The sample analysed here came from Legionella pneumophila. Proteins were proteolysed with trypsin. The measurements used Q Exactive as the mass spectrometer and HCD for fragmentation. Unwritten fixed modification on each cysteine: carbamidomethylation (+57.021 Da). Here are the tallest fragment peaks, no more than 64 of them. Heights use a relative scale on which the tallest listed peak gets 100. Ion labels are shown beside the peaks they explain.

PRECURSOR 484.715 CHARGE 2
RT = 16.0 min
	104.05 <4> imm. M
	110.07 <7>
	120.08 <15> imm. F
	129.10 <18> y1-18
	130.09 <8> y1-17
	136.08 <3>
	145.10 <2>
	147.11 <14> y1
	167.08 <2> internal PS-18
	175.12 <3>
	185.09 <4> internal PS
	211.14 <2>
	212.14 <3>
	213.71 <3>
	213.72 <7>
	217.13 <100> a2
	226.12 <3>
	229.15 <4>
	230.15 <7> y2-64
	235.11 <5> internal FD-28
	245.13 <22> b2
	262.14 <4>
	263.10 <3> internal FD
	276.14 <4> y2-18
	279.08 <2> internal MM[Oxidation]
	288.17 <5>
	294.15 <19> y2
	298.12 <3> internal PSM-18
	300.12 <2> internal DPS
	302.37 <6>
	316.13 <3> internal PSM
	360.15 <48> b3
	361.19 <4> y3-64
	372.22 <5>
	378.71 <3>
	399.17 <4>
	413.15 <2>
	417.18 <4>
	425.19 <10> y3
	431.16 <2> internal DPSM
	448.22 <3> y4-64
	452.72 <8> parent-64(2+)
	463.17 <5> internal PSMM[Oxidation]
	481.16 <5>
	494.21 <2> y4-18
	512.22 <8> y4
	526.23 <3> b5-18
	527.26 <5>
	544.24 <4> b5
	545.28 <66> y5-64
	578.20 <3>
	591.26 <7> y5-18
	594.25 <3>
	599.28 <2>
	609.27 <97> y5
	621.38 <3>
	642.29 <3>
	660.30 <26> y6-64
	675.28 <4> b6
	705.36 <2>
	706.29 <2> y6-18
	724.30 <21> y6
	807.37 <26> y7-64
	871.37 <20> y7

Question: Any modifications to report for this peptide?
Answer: Yes, the following: oxidation on M7.

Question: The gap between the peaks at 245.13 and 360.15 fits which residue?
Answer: The separation is 115.02, consistent with aspartate (D) at residue mass 115.03.

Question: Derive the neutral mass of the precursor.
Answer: Computed: 967.415 Da. Method: (m/z − 1.00728) × 2.

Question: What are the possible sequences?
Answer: PFDPSMM[Oxidation]K, 99%

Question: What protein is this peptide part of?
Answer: DUF945 domain-containing protein (JBK99_07375, A0A4V4P5E0), residues 485 to 492; number of other genes with the same peptide: 5.

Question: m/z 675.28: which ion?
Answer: The signal at m/z 675.28 is annotated b6: the first 6 residues (PFDPSM), charge 1+.

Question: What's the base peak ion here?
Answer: You are looking at a2 at m/z 217.13, which corresponds to the first 2 residues (PF), charge 1+, minus CO.